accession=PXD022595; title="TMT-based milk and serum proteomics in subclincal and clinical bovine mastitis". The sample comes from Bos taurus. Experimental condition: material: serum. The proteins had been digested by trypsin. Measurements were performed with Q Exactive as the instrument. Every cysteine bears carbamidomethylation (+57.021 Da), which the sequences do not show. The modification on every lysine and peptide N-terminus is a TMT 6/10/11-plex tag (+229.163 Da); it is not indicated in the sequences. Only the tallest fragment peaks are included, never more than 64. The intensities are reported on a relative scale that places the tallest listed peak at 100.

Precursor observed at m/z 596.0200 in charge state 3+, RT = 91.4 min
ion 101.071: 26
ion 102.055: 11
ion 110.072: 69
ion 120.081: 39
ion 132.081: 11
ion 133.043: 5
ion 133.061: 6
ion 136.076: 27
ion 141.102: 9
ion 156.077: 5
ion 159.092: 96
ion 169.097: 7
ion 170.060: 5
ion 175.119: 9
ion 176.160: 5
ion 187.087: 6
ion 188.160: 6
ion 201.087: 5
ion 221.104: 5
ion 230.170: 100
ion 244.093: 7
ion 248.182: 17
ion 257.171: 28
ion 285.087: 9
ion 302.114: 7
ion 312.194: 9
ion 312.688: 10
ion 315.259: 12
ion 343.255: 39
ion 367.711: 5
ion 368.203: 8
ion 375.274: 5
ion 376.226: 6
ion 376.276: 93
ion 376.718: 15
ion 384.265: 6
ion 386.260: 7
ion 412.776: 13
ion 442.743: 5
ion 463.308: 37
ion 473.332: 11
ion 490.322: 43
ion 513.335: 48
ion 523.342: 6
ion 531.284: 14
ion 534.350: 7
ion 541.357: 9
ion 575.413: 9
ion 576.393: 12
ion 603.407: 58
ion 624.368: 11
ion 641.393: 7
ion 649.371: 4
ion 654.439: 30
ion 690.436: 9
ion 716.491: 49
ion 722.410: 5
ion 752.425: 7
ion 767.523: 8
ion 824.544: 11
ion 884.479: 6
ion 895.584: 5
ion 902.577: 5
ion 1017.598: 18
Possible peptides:
* LFLLWDQQHK: confident, 99%
Mass error: +2.2 ppm | Explained intensity: 68% | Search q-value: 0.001 | Peptide ends: one end was not made by the enzyme
Ion assignments: 230.170 is cleaved tag | 159.092 is W immonium | 376.276 is y1 | 110.072 is H immonium | 603.407 is b3 | 716.491 is b4 | 513.335 is y2 | 490.322 is b2 | 120.081 is F immonium | 343.255 is b1 | 257.171 is y2^2 | 101.071 is Q immonium | 1017.598 is b6 | 376.718 is y4-NH3^2 | 315.259 is a1 | 624.368 is y3-NH3 | 312.688 is y3-NH3^2 | 575.413 is a3 | 752.425 is y4-NH3 | 302.114 is int WD | 244.093 is int DQ | 641.393 is y3 | 884.479 is y5 | 902.577 is b5 | 442.743 is y5^2